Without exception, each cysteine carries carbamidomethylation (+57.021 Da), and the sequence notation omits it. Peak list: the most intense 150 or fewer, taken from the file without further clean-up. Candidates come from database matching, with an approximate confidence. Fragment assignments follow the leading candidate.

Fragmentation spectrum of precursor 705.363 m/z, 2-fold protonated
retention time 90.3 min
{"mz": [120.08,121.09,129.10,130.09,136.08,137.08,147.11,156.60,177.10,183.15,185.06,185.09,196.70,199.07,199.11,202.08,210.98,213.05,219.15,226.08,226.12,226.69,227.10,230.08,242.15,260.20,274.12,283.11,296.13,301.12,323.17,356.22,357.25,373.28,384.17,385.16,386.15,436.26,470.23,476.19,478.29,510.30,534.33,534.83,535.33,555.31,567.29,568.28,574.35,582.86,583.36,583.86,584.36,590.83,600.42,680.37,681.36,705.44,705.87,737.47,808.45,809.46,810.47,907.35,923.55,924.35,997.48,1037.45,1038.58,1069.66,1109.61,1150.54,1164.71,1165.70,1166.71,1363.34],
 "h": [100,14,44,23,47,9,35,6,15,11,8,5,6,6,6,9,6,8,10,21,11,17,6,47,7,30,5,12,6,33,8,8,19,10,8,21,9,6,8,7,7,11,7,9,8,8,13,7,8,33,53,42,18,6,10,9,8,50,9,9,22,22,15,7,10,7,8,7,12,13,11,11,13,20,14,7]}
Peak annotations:
147.11  y1
260.20  y2
373.28  y3
600.42  y5
737.47  y6
923.55  y7
1038.58  y8
1109.61  y9
555.31  y9++
590.83  y10++
230.08  b2
301.12  b3
924.35  b8
1037.45  b9
1150.54  b10
129.10  y1-H2O
130.09  y1-NH3
213.05  b2-NH3
283.11  b3-H2O
907.35  b8-NH3
202.08  a2
Sequence: DNAADWHNLILK
Confidence: 0.99
Modified residues: none
Explained intensity: 29%
Bond coverage: 10 of 11
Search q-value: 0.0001
From protein: Cyclin-dependent kinase 2-interacting protein (CINP, Q9BW66)
Taxon: Homo sapiens
Precursor neutral mass: 1408.711 Da
Order not fixed by the main ion series: D1-N2

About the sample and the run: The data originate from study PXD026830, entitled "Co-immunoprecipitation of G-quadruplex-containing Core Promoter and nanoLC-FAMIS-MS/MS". In terms of species, the sample is from Homo sapiens. The sample: strain: HEK293T; material: nuclear extract; extract: pull-down with biotinylated G4-containing core promoter DNA; treatment: vehicle (DMSO). Peptides were produced with trypsin as the protease. Spectra from Orbitrap Exploris 480, fragmentation method HCD.